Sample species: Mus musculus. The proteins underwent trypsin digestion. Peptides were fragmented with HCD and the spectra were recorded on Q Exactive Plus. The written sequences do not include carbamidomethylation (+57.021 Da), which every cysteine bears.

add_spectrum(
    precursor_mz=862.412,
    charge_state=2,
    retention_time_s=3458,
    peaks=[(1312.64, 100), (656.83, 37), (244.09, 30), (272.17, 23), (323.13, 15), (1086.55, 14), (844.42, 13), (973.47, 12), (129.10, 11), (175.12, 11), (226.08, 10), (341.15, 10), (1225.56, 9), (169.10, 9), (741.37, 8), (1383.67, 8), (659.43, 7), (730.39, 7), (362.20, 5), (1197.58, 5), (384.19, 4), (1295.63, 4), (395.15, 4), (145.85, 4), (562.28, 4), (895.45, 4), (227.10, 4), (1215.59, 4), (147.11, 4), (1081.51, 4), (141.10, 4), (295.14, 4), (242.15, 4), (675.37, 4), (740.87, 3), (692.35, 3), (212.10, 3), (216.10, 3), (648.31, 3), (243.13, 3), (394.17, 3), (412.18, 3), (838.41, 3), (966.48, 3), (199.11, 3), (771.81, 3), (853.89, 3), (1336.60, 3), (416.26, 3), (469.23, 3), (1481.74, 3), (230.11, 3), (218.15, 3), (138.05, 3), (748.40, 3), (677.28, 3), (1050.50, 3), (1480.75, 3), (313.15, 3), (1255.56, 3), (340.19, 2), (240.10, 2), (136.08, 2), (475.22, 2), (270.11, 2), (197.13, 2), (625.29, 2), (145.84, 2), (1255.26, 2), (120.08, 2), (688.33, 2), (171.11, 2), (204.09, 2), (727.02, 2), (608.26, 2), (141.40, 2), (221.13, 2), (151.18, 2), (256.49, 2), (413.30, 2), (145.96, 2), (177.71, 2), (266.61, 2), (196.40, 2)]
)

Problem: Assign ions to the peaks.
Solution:
175.12  y1 +R
416.26  y3 +QL
730.39  y6 +GQE
844.42  y7 +N
973.47  y8 +E
1086.55  y9 +L
1215.59  y10 +E
1312.64  y11 +P
656.83  y11^2+
1383.67  y12 +A
692.35  y12^2+
1480.75  y13 +P
740.87  y13^2+
244.09  b2 +EN
341.15  b3 +P
412.18  b4 +A
1197.58  y10-H2O
1295.63  y11-NH3
648.31  y11-NH3^2+
226.08  b2-H2O
323.13  b3-H2O
394.17  b4-H2O
395.15  b4-NH3
216.10  a2
313.15  a3
384.19  a4
853.89  parent-NH3^2+
141.10  int(PA-CO)
169.10  int(PA)
199.11  int(PE-CO)
212.10  int(NP)
227.10  int(PE)
242.15  int(QL)
243.13  int(EL)
340.19  int(PEL)
469.23  int(PELE)

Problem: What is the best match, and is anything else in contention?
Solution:
1) ENPAPELENGQEQLR (good)

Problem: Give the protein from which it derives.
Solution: G protein-regulated inducer of neurite outgrowth 3 (Gprin3, Q8BWS5), residues 337 to 351.

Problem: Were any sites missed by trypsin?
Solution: Count: 0.

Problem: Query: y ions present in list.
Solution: y1, y3, y6, y7, y8, y9, y10, y11, y12 and y13.